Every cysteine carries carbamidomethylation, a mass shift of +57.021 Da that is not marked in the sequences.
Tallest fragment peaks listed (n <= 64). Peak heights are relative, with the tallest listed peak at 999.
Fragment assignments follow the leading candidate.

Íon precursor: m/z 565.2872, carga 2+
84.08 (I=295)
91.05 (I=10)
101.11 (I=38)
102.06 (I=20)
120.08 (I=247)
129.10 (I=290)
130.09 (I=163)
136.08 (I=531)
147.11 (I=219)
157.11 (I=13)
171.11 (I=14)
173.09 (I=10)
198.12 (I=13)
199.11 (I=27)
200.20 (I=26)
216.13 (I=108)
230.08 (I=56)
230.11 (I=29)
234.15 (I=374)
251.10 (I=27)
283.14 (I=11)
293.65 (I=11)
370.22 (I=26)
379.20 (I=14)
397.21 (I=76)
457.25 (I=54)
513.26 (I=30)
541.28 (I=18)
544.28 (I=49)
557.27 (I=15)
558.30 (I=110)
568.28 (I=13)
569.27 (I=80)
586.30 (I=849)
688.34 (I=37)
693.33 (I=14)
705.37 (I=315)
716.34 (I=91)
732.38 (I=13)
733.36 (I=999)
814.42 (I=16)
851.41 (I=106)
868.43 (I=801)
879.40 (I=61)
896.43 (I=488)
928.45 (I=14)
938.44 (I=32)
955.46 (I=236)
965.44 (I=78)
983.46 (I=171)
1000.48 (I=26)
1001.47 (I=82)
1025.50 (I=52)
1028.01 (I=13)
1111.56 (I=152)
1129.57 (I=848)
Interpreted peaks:
ion	m/z
y1 +K	147.11
y2 +S	234.15
y3 +Y	397.21
y4 +F	544.28
b3 +RVN	370.22
b4 +S	457.25
b5 +E	586.30
b5^2	293.65
b6 +F	733.36
b7 +Y	896.43
b8 +S	983.46
y1-H2O	129.10
y1-NH3	130.09
y2-H2O	216.13
y3-H2O	379.20
b5-H2O	568.28
b5-NH3	569.27
b6-NH3	716.34
b7-NH3	879.40
b8-H2O	965.44
a5	558.30
a6	705.37
a7	868.43
a8	955.46
prec	1129.57
internal YS	251.10
K-NH3 immonium	84.08
K immonium	101.11
E immonium	102.06
F immonium	120.08
Y immonium	136.08
Top candidate: RVNSEFYSK (99%)
Formula: C50H76N14O16
Calculated mass: 1128.5564 Da
Matched intensity: 90%
Bond coverage: 6 of 8
Measured neutral mass: 1128.560 Da

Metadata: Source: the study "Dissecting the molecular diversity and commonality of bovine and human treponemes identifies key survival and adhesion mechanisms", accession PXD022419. The proteins had been digested by trypsin. Which instrument? Q Exactive.